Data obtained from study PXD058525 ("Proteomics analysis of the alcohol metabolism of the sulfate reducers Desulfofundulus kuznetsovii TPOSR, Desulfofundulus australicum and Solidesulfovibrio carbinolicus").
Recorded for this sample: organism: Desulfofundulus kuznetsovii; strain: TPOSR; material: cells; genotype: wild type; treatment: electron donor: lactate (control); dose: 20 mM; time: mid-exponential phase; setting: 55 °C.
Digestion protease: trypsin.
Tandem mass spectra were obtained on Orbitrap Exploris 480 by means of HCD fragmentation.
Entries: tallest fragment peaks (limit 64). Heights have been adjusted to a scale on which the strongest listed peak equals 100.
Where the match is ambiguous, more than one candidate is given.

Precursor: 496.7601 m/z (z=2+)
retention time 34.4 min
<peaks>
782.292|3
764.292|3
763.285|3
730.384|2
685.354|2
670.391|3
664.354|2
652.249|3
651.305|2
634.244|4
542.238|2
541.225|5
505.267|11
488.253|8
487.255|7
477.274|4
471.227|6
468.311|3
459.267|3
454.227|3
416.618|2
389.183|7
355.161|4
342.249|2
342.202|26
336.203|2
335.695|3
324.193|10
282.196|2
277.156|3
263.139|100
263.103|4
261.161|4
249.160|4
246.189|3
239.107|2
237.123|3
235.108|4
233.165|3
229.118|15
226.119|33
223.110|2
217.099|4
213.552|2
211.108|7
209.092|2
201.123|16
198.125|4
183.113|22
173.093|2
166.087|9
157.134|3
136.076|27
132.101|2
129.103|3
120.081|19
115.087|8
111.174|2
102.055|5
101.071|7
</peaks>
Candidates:
* EVLYPQPF (confidence 95%)
Intensity explained: 71%
Bond coverage: 5 of 7
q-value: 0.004
Precursor neutral mass: 991.506 Da
Cleavage: one end was not made by the enzyme
Fragment annotation: 101.071 is Q immonium; 102.055 is a1; 120.081 is F immonium; 136.076 is Y immonium; 166.087 is y1; 198.125 is internal PQ-CO; 201.123 is a2; 211.108 is b2-H2O; 226.119 is internal PQ; 229.118 is b2; 249.160 is internal LY-CO; 263.139 is y2; 277.156 is internal LY; 324.193 is b3-H2O; 342.202 is b3; 389.183 is internal YPQ; 471.227 is y4-NH3; 477.274 is a4; 487.255 is b4-H2O; 488.253 is y4; 505.267 is b4; 651.305 is y5; 730.384 is b6